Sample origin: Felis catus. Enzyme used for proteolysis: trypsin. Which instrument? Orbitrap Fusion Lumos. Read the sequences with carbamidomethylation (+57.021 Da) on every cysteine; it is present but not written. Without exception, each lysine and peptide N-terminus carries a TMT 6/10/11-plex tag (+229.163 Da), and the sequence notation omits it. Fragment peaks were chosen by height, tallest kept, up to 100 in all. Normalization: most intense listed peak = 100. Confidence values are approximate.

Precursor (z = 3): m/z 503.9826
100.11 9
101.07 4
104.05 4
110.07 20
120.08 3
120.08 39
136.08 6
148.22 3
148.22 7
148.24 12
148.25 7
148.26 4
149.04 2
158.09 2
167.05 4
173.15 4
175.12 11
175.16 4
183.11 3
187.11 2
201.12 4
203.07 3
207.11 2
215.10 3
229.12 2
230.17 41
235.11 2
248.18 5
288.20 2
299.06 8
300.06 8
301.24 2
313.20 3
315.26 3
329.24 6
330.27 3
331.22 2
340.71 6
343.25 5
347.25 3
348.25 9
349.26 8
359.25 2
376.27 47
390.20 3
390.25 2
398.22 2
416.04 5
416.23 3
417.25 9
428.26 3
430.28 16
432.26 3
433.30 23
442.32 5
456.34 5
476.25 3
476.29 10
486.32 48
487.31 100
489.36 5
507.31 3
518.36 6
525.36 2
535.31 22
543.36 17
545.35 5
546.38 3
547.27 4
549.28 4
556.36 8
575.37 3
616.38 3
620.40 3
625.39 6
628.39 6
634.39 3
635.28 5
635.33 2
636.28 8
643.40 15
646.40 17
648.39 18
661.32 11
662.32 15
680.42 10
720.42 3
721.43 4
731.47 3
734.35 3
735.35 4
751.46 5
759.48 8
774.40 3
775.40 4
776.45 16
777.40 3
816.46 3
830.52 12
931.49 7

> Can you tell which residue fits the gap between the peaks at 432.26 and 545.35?
With a residue mass of 113.08, leucine or isoleucine (L/I) matches the gap of 113.09.

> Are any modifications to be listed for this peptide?
No, none to report.

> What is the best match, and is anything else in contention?
TTITLAHLLAAR
Estimated confidence: 99%

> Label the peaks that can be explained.
immonium H = 110.07; y1-NH3 = 158.09; y1 = 175.12; cleaved tag = 230.17; b1 = 331.22; y6²⁺ = 340.71; y4 = 430.28; b2 = 432.26; y5 = 543.36; b3 = 545.35; b4-H2O = 628.39; b4 = 646.40; y6 = 680.42; y7 = 751.46; b5 = 759.48; b6 = 830.52